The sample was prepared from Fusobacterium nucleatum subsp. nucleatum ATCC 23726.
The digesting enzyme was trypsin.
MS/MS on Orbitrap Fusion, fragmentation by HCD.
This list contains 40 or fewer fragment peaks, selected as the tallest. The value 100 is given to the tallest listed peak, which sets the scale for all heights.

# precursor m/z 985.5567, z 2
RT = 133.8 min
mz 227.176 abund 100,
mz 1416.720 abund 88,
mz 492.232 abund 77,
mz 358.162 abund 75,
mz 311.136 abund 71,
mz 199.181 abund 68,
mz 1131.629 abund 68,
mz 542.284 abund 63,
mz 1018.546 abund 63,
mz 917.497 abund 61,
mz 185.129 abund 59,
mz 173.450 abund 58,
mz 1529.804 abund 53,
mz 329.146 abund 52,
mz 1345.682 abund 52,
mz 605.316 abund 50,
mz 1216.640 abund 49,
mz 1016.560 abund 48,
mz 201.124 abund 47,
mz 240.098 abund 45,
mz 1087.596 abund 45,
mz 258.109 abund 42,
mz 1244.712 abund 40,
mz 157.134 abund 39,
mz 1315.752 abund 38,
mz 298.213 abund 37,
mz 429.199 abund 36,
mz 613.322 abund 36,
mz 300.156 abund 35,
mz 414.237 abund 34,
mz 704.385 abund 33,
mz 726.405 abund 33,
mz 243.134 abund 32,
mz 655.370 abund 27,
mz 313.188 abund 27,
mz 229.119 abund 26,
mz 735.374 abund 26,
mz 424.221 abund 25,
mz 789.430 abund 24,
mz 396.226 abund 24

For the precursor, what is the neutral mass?
Take the m/z, subtract 1.00728, multiply what remains by 2, and you get 1969.099 Da.

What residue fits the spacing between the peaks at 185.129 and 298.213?
Spacing 113.084 -> leucine or isoleucine (L/I), residue mass 113.084.

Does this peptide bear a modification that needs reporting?
Negative.

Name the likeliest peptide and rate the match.
AILEDIAILTGGVVISEEK
Est. probability: 99%

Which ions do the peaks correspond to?
492.232 y4, 605.316 y5, 704.385 y6, 917.497 y9, 1018.546 y10, 1131.629 y11, 1244.712 y12, 1315.752 y13, 185.129 b2, 298.213 b3, 542.284 b5, 655.370 b6, 726.405 b7, 157.134 a2, 300.156 internal-DIA, 313.188 internal-GGVV, 358.162 internal-LED, 429.199 internal-EDIA
Looks chimeric with: EQAIIAEEAGAVAVMALER (2+, m/z 986.02): 258.109 b2, 329.146 b3, 789.430 y7, 1016.560 y10, 1087.596 y11, 1216.640 y12, 1345.682 y13, 1416.720 y14, 1529.804 y15